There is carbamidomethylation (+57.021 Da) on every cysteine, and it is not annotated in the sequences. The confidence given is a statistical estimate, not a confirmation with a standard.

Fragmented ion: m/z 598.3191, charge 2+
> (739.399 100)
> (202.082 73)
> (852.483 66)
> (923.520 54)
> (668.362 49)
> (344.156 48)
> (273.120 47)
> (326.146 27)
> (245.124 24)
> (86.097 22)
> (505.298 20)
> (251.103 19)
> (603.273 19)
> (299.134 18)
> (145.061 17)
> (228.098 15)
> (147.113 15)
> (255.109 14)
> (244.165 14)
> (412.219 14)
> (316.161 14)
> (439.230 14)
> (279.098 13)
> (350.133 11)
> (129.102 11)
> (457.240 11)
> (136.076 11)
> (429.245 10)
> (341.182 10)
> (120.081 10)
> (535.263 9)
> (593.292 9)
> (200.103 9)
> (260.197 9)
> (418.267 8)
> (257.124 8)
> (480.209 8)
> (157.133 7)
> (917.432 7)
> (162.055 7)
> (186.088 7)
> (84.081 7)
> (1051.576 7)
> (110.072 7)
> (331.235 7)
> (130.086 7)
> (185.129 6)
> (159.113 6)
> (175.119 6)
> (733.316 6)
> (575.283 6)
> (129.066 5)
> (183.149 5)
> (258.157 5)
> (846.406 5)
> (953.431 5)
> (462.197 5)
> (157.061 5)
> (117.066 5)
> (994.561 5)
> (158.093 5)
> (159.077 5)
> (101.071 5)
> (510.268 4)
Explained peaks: y7 (739.399) | b3 (202.082) | y8 (852.483) | y9 (923.520) | y6 (668.362) | b5 (344.156) | b4 (273.120) | b5-H2O (326.146) | a4 (245.124) | Imm-L/I (86.097) | y5 (505.298) | int YS (251.103) | b2 (145.061) | y1 (147.113) | b4-H2O (255.109) | a5 (316.161) | b6-H2O (439.230) | y1-H2O (129.102) | b6 (457.240) | Imm-Y (136.076) | a6 (429.245) | int GAA (200.103) | y2 (260.197) | y4 (418.267) | int GGAA (257.124) | int AL-CO (157.133) | int GGA (186.088) | Imm-K-NH3 (84.081) | y11 (1051.576) | y3 (331.235) | y1-NH3 (130.086) | int AL (185.129) | int GA (129.066) | a2 (117.066) | y10 (994.561) | int SA (159.077) | int GA-CO (101.071) | b7-H2O (510.268)
Sequences that fit:
  SGGAALAYSSAIK: confident
Mods: none | Monoisotopic mass: 1194.6245 Da | Mass error: -0.7 ppm | Matched intensity: 77% | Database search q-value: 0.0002 | Residues the ladder does not order: S1-G2

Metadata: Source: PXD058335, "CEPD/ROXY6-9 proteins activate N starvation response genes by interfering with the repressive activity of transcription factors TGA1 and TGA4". Biological source: Arabidopsis thaliana. The sample: strain: Col-0; material: root; treatment: biotin 150 µM, 1 h; extract: streptavidin pull-down of biotinylated proteins. Peptides were produced with trypsin as the protease. Which instrument? Q Exactive HF. Charge deconvolution was applied to those fragments whose charge was readable.